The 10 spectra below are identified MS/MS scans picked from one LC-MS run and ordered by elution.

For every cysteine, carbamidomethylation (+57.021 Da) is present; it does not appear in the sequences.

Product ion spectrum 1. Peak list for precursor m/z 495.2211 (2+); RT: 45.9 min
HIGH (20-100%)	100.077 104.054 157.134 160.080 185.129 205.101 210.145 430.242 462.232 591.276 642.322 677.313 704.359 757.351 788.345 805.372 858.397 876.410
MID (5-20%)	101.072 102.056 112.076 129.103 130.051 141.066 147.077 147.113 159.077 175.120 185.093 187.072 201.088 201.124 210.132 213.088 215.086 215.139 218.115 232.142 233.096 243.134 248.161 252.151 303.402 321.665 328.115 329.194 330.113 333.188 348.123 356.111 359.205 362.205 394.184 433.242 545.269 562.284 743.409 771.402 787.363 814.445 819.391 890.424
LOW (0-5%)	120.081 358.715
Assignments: 175.120 is y(1) +R; 359.205 is y(3) +PS; 430.242 is y(4) +A; 545.269 is y(5) +D; 642.322 is y(6) +P; 321.665 is y(6)(2+); 757.351 is y(7) +D; 858.397 is y(8) +T; 233.096 is b(2) +MT; 348.123 is b(3) +D; 215.086 is b(2)-H2O; 330.113 is b(3)-H2O; 205.101 is a(2); 328.115 is DPD internal; 104.054 is Imm-M
Interpretation: MTDPDAPSR
Assignment confidence: 99%
Runners-up: none
Backbone bonds with an ion: 7 of 8
Peptide ends: one end was not made by the enzyme

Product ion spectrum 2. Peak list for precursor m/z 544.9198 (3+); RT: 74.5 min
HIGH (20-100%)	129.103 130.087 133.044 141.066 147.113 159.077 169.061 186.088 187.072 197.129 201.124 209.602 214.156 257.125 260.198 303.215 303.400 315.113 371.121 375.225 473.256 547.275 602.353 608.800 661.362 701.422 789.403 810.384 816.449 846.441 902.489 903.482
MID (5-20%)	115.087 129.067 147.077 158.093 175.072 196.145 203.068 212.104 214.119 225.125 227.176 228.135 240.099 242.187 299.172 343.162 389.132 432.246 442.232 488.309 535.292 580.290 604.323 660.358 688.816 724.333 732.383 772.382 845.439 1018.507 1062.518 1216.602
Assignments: 147.113 is y(1) +K; 303.215 is y(2) +R; 604.323 is y(4) +WD; 732.383 is y(5) +Q; 789.403 is y(6) +G; 902.489 is y(7) +I; 1062.518 is y(8) +C; 580.290 is y(9)(2+) +P; 1216.602 is y(10) +G; 608.800 is y(10)(2+); 688.816 is y(11)(2+) +C; 724.333 is y(12)(2+) +A; 186.088 is b(2) +AN; 257.125 is b(3) +A; 129.103 is y(1)-H2O; 130.087 is y(1)-NH3; 772.382 is y(6)-NH3; 169.061 is b(2)-NH3; 240.099 is b(3)-NH3; 158.093 is a(2); 299.172 is IGQ internal; 315.113 is CGP internal; 133.044 is Imm-C(cam)
Interpretation: ANACGPCIGQWDRK
Assignment confidence: 99%
Runners-up: none
Backbone bonds with an ion: 11 of 13
Peptide ends: one end was not made by the enzyme

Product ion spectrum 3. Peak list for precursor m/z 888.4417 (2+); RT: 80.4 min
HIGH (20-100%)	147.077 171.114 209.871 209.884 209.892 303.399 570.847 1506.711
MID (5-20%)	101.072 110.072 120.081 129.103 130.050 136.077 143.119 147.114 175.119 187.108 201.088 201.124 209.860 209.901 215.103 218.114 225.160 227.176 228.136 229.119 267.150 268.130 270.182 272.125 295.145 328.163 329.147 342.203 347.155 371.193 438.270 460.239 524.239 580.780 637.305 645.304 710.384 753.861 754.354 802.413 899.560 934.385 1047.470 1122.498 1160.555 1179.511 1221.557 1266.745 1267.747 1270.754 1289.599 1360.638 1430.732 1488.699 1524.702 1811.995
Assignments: 147.077 is y(1) +Q; 218.114 is y(2) +A; 347.155 is y(3) +E; 460.239 is y(4) +I; 710.384 is y(6) +HL; 1122.498 is y(9) +HCD; 1221.557 is y(10) +V; 1506.711 is y(13) +PST; 753.861 is y(13)(2+); 171.114 is b(2) +VA; 270.182 is b(3) +V; 130.050 is y(1)-NH3; 201.088 is y(2)-NH3; 329.147 is y(3)-H2O; 1488.699 is y(13)-H2O; 143.119 is a(2); 101.072 is Imm-Q; 110.072 is Imm-H
Interpretation: VAVPSTVHCDHLIEAQ
Assignment confidence: 99%
Runners-up: none
Backbone bonds with an ion: 9 of 15
Peptide ends: one end was not made by the enzyme

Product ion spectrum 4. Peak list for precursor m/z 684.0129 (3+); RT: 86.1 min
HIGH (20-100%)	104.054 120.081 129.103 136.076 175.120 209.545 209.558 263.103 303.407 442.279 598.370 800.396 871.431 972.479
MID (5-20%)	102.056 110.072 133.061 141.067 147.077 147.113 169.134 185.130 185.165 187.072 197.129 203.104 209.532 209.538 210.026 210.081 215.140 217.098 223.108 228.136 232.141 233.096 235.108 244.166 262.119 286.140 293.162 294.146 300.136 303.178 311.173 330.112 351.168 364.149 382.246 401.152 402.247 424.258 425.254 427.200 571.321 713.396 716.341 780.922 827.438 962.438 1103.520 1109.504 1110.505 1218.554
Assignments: 175.120 is y(1) +R; 303.178 is y(2) +Q; 402.247 is y(3) +V; 598.370 is y(5) +PV; 713.396 is y(6) +D; 827.438 is y(7) +N; 716.341 is b(6); 1109.504 is b(9) +YTE; 962.438 is b(8)-H2O; 102.056 is Imm-E; 136.076 is Imm-Y; 1110.505 is b(9) M+1
Interpretation: KEICNAYTELNDPVVQR picked at isotope +1
Assignment confidence: 99%
Runners-up: none
Backbone bonds with an ion: 8 of 16

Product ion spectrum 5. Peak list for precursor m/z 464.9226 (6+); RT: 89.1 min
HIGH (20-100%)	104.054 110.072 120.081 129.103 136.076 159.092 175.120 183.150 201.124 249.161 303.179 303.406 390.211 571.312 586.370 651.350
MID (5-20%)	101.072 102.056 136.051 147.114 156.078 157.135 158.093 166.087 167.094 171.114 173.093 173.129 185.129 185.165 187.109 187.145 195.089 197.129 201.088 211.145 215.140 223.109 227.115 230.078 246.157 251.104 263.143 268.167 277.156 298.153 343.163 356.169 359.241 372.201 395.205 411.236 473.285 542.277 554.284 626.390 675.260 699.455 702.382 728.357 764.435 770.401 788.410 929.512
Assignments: 175.120 is y(1) +R; 246.157 is y(2) +A; 303.179 is y(3) +G; 390.211 is y(4) +S; 788.410 is y(8); 571.312 is b(5); 929.512 is b(19)(2+); 158.093 is y(1)-NH3; 372.201 is y(4)-H2O; 770.401 is y(8)-H2O; 554.284 is b(5)-NH3; 277.156 is b(5)-H2O(2+); 268.167 is PIG internal; 395.205 is SIGH internal; 104.054 is Imm-M; 110.072 is Imm-H
Interpretation: KLDVDPAKVNVHGGAVSIGHPIGMSGAR picked at isotope +2
Assignment confidence: 90%
Runners-up: none
Backbone bonds with an ion: 7 of 27
Protein match: Acetyl-CoA acetyltransferase 1, isoform A (Acat1, Q9W3N9)
Species: Drosophila melanogaster

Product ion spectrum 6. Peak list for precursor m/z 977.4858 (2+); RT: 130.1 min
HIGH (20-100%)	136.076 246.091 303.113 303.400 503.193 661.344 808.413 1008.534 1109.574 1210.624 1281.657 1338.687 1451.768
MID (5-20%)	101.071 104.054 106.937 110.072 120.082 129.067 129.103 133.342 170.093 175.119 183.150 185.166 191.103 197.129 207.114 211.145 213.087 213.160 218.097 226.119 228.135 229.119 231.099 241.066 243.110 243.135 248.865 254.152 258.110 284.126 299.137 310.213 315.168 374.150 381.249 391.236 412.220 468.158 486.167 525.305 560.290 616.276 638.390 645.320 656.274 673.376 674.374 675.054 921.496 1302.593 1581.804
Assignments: 175.119 is y(1) +R; 661.344 is y(5); 808.413 is y(6) +F; 921.496 is y(7) +L; 1008.534 is y(8) +S; 1109.574 is y(9) +T; 1210.624 is y(10) +T; 1281.657 is y(11) +A; 1338.687 is y(12) +G; 1451.768 is y(13) +I; 246.091 is b(2) +NM; 303.113 is b(3) +G; 374.150 is b(4) +A; 503.193 is b(5) +E; 616.276 is b(6) +I; 486.167 is b(5)-NH3; 656.274 is b(7)-NH3; 218.097 is a(2); 129.067 is GA internal; 243.110 is NQ internal; 243.135 is EI internal; 258.110 is GAE internal; 101.071 is Imm-Q; 104.054 is Imm-M; 120.082 is Imm-F
Interpretation: NMGAEIGATTSLFPFNQR
Assignment confidence: 99%
Runners-up: none
Backbone bonds with an ion: 13 of 17
Protein match: Aconitate hydratase, mitochondrial (mAcon1, Q9VIE8)
Species: Drosophila melanogaster
Peptide ends: one end was not made by the enzyme

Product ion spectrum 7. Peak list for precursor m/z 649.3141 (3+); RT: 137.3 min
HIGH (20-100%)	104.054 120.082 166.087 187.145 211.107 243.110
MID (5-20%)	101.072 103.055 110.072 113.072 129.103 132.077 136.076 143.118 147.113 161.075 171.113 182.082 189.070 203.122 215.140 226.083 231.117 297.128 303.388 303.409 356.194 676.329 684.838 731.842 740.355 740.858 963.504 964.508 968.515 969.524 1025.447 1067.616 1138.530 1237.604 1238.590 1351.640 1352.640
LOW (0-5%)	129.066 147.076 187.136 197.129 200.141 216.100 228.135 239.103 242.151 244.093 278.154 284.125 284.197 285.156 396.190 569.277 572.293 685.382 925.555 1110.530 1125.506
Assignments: 166.087 is y(1) +F; 297.128 is y(2) +M; 171.113 is b(2) +LG; 1025.447 is b(9); 1138.530 is b(10) +I; 1237.604 is b(11) +V; 1351.640 is b(12) +N; 676.329 is b(12)(2+); 740.355 is b(13)(2+) +Q; 731.842 is b(13)-NH3(2+); 143.118 is a(2); 1110.530 is a(10); 161.075 is GM-CO internal; 189.070 is GM internal; 216.100 is SQ internal; 242.151 is QI internal; 243.110 is QN internal; 356.194 is NQI internal; 101.072 is Imm-Q; 104.054 is Imm-M; 110.072 is Imm-H; 120.082 is Imm-F; 740.858 is b(13)(2+) M+1; 1352.640 is b(12) M+1
Interpretation: LGSSQNWDHIVNQIGMF
Assignment confidence: 99%
Runners-up: none
Backbone bonds with an ion: 8 of 16
Peptide ends: one end was not made by the enzyme

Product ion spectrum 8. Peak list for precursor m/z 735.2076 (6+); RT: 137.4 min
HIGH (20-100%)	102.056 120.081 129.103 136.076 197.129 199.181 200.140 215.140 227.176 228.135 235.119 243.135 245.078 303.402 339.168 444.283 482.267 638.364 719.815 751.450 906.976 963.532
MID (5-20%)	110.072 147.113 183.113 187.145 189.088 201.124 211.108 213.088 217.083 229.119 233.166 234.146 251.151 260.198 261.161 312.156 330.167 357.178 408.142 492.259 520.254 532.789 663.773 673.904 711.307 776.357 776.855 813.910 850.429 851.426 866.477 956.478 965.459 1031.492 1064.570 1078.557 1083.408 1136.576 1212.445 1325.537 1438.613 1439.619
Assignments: 147.113 is y(1) +K; 234.146 is y(2) +S; 444.283 is y(4) +PI; 638.364 is y(6) +GH; 751.450 is y(7) +L; 251.151 is y(7)(3+); 866.477 is y(8) +D; 963.532 is y(9) +P; 482.267 is y(9)(2+); 1064.570 is y(10) +T; 532.789 is y(10)(2+); 906.976 is y(17)(2+); 1078.557 is y(20)(2+) +TLE; 227.176 is b(2) +IL; 1031.492 is b(9); 1438.613 is b(12) +YDE; 719.815 is b(12)(2+); 776.357 is b(13)(2+) +L; 129.103 is y(1)-H2O; 711.307 is b(12)-NH3(2+); 199.181 is a(2); 183.113 is LS-H2O internal; 187.145 is TL-CO internal; 189.088 is DT-CO internal; 197.129 is TL-H2O internal; 200.140 is IN-CO internal; 201.124 is LS internal; 213.088 is PD internal; 215.140 is TL internal; 217.083 is DT internal; 228.135 is IN internal; 229.119 is LD internal; 235.119 is PH internal; 243.135 is EL internal; 245.078 is DE internal; 312.156 is LDT-H2O internal; 330.167 is LDT internal; 339.168 is EIN-H2O internal; 357.178 is EIN internal; 408.142 is EYD internal; 520.254 is PDLGH internal; 102.056 is Imm-E; 110.072 is Imm-H; 120.081 is Imm-F; 136.076 is Imm-Y; 776.855 is b(13)(2+) M+1; 1439.619 is b(12) M+1
Interpretation: ILSADKNCEYDELIEINLDTLEPHVNGPFTPDLGHPISK picked at isotope +2
Assignment confidence: 85%
Runners-up: none of these 15%
Backbone bonds with an ion: 14 of 38
Protein match: Aconitate hydratase, mitochondrial (mAcon1, Q9VIE8)
Species: Drosophila melanogaster

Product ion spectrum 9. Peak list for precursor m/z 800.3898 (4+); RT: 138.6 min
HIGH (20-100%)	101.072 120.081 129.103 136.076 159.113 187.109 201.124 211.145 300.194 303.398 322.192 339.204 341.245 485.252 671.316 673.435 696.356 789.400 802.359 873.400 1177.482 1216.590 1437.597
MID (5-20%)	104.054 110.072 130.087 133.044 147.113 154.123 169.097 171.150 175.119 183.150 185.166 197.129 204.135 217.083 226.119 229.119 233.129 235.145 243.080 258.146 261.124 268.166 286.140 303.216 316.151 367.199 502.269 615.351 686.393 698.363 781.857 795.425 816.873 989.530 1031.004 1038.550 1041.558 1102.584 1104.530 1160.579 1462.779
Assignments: 147.113 is y(1) +K; 303.216 is y(2) +R; 789.400 is y(6); 1216.590 is y(10); 816.873 is y(14)(2+); 286.140 is b(3) +DGI; 129.103 is y(1)-H2O; 130.087 is y(1)-NH3; 258.146 is a(3); 101.072 is Imm-Q; 120.081 is Imm-F; 133.044 is Imm-C(cam)
Interpretation: DGISEVFDKFGGTVLANACGPCIGQWDRK picked at isotope +1
Assignment confidence: 90%
Runners-up: none
Backbone bonds with an ion: 6 of 28
Protein match: Aconitate hydratase, mitochondrial (mAcon1, Q9VIE8)
Species: Drosophila melanogaster

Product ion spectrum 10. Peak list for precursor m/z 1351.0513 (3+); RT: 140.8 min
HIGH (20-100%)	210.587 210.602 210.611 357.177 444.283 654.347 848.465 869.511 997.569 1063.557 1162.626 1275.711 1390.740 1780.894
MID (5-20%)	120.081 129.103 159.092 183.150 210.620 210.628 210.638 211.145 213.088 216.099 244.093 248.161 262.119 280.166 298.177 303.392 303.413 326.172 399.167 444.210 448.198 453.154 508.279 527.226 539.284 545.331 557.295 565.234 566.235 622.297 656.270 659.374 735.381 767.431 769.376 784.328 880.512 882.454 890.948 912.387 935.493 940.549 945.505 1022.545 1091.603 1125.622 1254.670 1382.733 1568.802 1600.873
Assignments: 248.161 is y(2) +TK; 444.283 is y(4) +PV; 545.331 is y(5) +T; 659.374 is y(6) +N; 869.511 is y(8) +PL; 940.549 is y(9) +A; 997.569 is y(10) +G; 1125.622 is y(11) +Q; 1254.670 is y(12) +E; 1382.733 is y(13) +Q; 1568.802 is y(14) +W; 1780.894 is y(16) +PD; 890.948 is y(16)(2+); 622.297 is b(7); 735.381 is b(8) +I; 848.465 is b(9) +L; 935.493 is b(10) +S; 1063.557 is b(12) +GA; 1162.626 is b(13) +V; 1275.711 is b(14) +I; 1390.740 is b(15) +D; 1600.873 is b(17) +PI; 1022.545 is b(21)(2+); 129.103 is y(1)-H2O; 183.150 is PI-CO internal; 211.145 is PI internal; 213.088 is DP internal; 216.099 is NT internal; 244.093 is NE internal; 280.166 is PIS-H2O internal; 298.177 is PIS internal; 326.172 is IDP internal; 357.177 is LNE internal; 399.167 is PDW internal; 444.210 is SLNE internal; 527.226 is PDWQ internal; 654.347 is PISLNE internal; 656.270 is PDWQE internal; 784.328 is PDWQEQ internal; 159.092 is Imm-W
Interpretation: AAEVGGHILSGAVIDPISLNELIPDWQEQGAPLNTPVTK picked at isotope +1
Assignment confidence: 98%
Runners-up: none
Backbone bonds with an ion: 22 of 38
Protein match: Electron transfer flavoprotein-ubiquinone oxidoreductase (Etf-QO, Q7JWF1)
Species: Drosophila melanogaster

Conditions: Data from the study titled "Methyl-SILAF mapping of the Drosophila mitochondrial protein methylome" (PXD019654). Taxon: Drosophila melanogaster. Enzymatic digestion was performed using trypsin. Frag. method: HCD.